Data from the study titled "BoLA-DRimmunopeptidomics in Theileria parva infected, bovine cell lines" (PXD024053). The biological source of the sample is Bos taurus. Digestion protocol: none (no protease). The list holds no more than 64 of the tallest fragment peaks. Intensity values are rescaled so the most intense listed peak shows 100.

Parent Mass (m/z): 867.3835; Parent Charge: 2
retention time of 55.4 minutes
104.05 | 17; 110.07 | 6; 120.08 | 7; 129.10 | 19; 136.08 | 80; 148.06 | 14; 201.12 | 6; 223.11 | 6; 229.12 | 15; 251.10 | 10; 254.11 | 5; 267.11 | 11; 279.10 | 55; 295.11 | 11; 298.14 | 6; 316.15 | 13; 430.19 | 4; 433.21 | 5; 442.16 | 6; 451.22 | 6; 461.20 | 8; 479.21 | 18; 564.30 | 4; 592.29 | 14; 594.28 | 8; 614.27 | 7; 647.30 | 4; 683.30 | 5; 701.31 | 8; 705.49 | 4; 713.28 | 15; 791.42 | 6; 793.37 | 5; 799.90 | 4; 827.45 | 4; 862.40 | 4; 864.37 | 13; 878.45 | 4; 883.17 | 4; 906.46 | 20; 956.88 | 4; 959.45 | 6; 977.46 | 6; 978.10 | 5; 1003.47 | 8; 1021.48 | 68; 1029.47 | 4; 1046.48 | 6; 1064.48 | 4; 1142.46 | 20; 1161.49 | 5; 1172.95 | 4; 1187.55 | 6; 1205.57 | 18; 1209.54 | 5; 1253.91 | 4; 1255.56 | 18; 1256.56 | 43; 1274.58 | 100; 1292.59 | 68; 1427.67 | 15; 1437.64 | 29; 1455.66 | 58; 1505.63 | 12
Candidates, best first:
1) IDSYIKADDPSSYME (0.99)
Modified residues: none
Formula: C75H112N16O29S
Calculated monoisotopic mass: 1732.7502 Da
Mass error: +1.3 ppm
Cleavages seen: 11 of 14
From protein: Clathrin heavy chain 1 (CLTC, P49951)
Taxon: Bos taurus
Observed mass: 1732.752 Da
Assignments: b12-H2O = 1274.58 | immonium Y = 136.08 | b9 = 1021.48 | b12 = 1292.59 | b13 = 1455.66 | y2 = 279.10 | b13-H2O = 1437.64 | y10 = 1142.46 | b8 = 906.46 | b11 = 1205.57 | b4 = 479.21 | immonium M = 104.05 | b2 = 229.12 | y6 = 713.28 | y1 = 148.06 | b5 = 592.29 | b3 = 316.15 | y13 = 1505.63 | int YM = 295.11 | int YM-CO = 267.11 | int SY = 251.10 | b11-H2O++ = 594.28 | b9-H2O = 1003.47 | b4-H2O = 461.20 | b7 = 791.42 | a2 = 201.12 | b3-H2O = 298.14 | a4 = 451.22 | int SY-CO = 223.11 | b11-H2O = 1187.55 | y3 = 442.16 | a5 = 564.30 | int KADD = 430.19 | a8 = 878.45